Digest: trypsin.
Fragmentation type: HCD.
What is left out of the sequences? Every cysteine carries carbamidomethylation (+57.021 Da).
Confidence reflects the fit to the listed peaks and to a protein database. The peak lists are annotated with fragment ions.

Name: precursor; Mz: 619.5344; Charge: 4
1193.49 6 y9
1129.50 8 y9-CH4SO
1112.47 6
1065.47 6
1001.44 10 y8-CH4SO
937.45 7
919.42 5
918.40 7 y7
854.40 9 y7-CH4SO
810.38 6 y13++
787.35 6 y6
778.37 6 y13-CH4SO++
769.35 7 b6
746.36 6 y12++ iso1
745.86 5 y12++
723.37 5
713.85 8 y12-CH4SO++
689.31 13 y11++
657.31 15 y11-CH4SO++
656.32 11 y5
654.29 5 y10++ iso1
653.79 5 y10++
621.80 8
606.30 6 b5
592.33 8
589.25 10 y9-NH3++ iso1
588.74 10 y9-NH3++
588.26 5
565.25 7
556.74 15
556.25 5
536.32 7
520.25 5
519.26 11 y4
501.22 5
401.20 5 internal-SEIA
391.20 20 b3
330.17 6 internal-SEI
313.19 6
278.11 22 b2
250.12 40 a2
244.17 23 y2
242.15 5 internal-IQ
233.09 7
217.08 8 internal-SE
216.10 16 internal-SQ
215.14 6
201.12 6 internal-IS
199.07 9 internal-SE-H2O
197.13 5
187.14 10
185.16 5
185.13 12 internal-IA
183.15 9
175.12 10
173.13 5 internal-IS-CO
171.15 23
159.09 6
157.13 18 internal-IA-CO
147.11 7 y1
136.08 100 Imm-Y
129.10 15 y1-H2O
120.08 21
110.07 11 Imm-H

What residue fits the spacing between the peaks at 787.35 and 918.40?
The distance between the peaks is 131.05, which fits the residue mass of methionine (M), 131.04.

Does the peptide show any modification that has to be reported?
Yes. What should be reported: oxidation on M13 and oxidation on M17.

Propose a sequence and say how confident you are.
1. NYISQYSEIAIQM[+15.9949]MMHM[+15.9949]QPK, 90%
2. NYISQYSEIAIQMM[+15.9949]MHM[+15.9949]QPK, 10%

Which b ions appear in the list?
b2, b3, b5 and b6.

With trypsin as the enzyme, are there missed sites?
None present.

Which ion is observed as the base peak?
m/z 136.08 is labelled Imm-Y, which refers to the immonium ion of tyrosine.

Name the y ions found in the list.
y1, y2, y4, y5, y6, y7, y9, y10, y11, y12 and y13.